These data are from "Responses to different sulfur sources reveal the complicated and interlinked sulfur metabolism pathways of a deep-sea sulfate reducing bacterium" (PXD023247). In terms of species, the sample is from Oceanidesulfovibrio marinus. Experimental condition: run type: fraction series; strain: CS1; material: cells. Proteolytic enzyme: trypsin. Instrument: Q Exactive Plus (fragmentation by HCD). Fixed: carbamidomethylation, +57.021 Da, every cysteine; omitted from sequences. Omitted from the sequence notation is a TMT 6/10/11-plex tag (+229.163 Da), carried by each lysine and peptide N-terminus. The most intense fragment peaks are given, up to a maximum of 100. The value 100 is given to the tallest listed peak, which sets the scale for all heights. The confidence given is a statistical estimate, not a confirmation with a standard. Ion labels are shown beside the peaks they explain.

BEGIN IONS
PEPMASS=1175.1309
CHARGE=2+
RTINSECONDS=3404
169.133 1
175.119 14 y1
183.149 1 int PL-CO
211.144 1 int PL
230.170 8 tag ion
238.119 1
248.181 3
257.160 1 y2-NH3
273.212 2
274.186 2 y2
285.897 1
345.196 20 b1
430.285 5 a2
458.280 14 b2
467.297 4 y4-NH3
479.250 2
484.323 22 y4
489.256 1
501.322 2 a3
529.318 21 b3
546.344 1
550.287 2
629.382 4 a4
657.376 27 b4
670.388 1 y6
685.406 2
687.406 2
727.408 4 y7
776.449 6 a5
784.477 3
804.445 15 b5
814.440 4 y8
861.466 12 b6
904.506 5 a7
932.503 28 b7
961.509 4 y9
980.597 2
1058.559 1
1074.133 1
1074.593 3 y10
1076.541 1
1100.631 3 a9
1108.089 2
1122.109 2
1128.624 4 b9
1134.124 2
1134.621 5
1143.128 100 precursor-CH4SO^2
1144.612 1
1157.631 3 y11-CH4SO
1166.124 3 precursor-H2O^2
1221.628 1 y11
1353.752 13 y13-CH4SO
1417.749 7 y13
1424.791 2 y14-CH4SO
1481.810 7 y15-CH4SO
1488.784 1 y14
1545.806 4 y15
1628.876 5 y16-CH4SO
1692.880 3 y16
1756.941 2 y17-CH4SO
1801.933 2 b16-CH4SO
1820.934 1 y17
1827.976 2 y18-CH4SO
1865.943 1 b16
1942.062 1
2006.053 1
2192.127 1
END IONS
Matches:
1. DLAQFGAPVM(ox)LFSGGEPLVR - 99%
Modifications: oxidation on M10; Chemical formula: C104[13C]4H170N25[15N]O30S; Precursor mass error: +3.0 ppm; Matched intensity: 90%; Bonds covered: 16 of 19; Observed mass: 2348.247 Da; Order not shown by the fragments: P8-V9, G15-E16, P17-L18